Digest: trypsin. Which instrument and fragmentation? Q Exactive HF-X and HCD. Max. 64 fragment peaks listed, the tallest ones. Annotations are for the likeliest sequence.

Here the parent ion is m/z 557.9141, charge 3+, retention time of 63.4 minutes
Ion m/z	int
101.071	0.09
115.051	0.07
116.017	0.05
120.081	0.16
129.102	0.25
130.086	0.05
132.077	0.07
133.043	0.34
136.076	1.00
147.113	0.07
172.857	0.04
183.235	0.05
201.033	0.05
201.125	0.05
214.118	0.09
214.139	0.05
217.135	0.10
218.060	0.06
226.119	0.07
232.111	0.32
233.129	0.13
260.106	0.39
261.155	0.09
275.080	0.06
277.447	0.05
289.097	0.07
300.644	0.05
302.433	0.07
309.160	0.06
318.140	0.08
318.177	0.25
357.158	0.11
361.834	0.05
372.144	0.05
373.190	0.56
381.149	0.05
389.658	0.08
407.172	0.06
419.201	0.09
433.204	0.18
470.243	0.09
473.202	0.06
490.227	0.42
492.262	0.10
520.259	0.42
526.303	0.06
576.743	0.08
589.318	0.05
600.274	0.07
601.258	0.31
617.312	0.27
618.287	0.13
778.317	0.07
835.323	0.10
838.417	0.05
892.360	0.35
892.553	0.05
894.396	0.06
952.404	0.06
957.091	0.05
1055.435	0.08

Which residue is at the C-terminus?
K, lysine.

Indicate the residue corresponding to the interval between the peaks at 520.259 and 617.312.
The gap comes to 97.053. The residue that fits is proline (P), residue mass 97.053.

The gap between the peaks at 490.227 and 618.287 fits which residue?
The residue matching the gap of 128.060 is glutamine (Q), residue mass 128.059.

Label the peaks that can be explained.
101.071 (imm(Q)) | 115.051 (internal GG) | 120.081 (imm(F)) | 129.102 (y1-H2O) | 130.086 (y1-NH3) | 133.043 (a1) | 136.076 (imm(Y)) | 147.113 (y1) | 218.060 (internal GC[Carbamidomethyl]) | 232.111 (a2) | 260.106 (b2) | 261.155 (y2) | 275.080 (internal GGC[Carbamidomethyl]) | 289.097 (internal C[Carbamidomethyl]Q) | 318.177 (y3) | 373.190 (b3) | 381.149 (y7-NH3++) | 389.658 (y7++) | 433.204 (y4) | 473.202 (y5-NH3) | 490.227 (y5) | 492.262 (a4) | 520.259 (b4) | 576.743 (y11++) | 589.318 (a5) | 601.258 (y6-NH3) | 617.312 (b5) | 618.287 (y6) | 778.317 (y7) | 892.360 (y9) | 1055.435 (y10)

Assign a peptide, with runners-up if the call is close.
C[Carbamidomethyl]VLFPYGGC[Carbamidomethyl]QGN[Deamidated]GNK
Match confidence: 0.98

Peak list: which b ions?
b2, b3, b4 and b5.

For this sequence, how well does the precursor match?
Using the theoretical m/z of 557.9133, one obtains an error of +1.4 ppm.